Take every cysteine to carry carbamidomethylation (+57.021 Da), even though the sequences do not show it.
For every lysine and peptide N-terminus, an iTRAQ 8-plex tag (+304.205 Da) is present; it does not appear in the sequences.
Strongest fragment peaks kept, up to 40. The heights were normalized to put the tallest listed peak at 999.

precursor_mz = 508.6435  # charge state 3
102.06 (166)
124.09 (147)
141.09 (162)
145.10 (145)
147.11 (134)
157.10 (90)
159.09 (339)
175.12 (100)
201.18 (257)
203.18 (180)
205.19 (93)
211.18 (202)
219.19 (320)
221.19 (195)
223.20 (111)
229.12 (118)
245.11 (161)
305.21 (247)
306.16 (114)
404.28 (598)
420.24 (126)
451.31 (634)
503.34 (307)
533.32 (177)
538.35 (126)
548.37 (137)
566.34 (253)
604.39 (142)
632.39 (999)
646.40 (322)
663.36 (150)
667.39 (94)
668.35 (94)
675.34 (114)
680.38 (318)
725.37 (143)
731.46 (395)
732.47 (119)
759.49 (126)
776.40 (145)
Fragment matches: y1+ 451.31, y2+ 566.34, y3+ 680.38, b1+ 404.28, b2+ 503.34, b3+ 632.39, b4+ 731.46, y3-NH3+ 663.36, a3+ 604.39, internal VE 229.12, imm(E) 102.06
Best hit: VVEVLNDK 99%
Modifications: only the fixed ones | Calculated monoisotopic mass: 1522.9180 Da | Bond coverage: 7 of 7 | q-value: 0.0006 | Organism: Penaeus vannamei | Residues the ladder does not order: none

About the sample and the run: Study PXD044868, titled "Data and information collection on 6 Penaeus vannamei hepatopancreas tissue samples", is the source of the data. Species of origin: Penaeus vannamei. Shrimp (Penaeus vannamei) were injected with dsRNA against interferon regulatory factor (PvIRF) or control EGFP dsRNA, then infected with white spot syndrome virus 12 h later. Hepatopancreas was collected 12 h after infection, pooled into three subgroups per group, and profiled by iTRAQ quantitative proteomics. Sample conditions: material: hepatopancreas; treatment: white spot syndrome virus infection; time: 12 h post infection. The peptides come from proteins digested with trypsin. Acquisition was done on Q Exactive HF.